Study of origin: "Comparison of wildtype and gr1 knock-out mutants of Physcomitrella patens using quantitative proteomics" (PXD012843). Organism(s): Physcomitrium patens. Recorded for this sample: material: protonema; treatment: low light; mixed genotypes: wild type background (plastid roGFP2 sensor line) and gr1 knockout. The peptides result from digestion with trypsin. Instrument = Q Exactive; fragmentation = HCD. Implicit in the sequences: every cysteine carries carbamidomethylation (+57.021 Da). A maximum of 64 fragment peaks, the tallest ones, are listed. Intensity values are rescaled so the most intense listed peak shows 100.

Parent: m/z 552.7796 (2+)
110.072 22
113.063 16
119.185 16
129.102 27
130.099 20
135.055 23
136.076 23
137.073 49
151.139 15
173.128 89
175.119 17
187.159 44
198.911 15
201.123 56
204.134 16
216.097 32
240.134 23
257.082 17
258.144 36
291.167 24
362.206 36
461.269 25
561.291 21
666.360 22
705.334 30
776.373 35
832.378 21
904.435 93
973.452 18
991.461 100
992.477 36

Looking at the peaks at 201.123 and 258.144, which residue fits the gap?
The spacing of 57.021 matches glycine (G), whose residue mass is 57.021.

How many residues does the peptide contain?
The peptide has 12 residues.

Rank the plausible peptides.
ISGAADEVASGK (confident)

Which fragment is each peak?
- y1-18, 129.102
- a2, 173.128
- b2, 201.123
- y2, 204.134
- int(SGA), 216.097
- b3-18, 240.134
- b3, 258.144
- y3, 291.167
- y4, 362.206
- y5, 461.269
- y7, 705.334
- y8, 776.373
- y10, 904.435
- y11-18, 973.452
- y11, 991.461

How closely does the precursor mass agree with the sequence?
The calculated m/z comes out at 552.7802, for an error of -1.1 ppm.

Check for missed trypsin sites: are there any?
Zero.

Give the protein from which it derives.
Cyanobacterial aminoacyl-tRNA synthetase CAAD domain-containing protein (LOC112273657, A0A2K1IU30), residues 164 to 175.